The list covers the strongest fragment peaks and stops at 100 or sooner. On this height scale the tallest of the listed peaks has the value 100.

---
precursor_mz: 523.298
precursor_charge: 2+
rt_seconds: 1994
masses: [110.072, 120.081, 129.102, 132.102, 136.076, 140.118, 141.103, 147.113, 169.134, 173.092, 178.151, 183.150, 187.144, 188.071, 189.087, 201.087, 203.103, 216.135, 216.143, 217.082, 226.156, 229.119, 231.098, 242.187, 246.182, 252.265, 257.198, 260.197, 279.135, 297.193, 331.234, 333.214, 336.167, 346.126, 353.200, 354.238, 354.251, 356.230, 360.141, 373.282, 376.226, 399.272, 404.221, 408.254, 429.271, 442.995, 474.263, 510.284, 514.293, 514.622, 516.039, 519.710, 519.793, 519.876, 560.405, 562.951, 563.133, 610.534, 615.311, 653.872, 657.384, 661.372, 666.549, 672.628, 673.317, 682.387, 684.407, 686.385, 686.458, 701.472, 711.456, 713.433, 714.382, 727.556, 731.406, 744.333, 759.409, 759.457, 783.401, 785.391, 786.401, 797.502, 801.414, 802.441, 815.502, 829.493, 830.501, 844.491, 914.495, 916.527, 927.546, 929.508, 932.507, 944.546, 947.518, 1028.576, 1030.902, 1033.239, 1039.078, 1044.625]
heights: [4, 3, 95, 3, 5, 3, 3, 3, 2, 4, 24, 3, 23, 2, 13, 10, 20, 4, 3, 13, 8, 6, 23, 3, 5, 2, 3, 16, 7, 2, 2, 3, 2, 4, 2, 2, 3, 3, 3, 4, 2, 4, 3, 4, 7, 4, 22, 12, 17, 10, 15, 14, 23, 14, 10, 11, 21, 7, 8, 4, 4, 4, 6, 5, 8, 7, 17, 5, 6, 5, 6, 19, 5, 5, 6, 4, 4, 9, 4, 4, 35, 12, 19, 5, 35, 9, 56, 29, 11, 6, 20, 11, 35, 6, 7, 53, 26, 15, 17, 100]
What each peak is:
* 132.102 = y1
* 203.103 = a2
* 231.098 = b2
* 242.187 = y2-18
* 260.197 = y2
* 360.141 = b3
* 373.282 = y3
* 408.254 = y7^2
* 514.293 = precursor-18^2
* 673.317 = b6
* 686.458 = y6
* 786.401 = b7
* 815.502 = y7
* 914.495 = b8
* 944.546 = y8
Call: TEENKALKI
How sure: high, 99%
Chemical formula: C45H80N12O16 | Matched intensity: 16% | Protein: SHC SH2 domain-binding protein 1 (SHCBP1, Q8NEM2) | Location: 563-571 | Organism: Homo sapiens | Residues whose order the peaks leave open: N4-A6

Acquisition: The sample material stems from Homo sapiens. Protease: none. Note that the instrument was Q Exactive HF.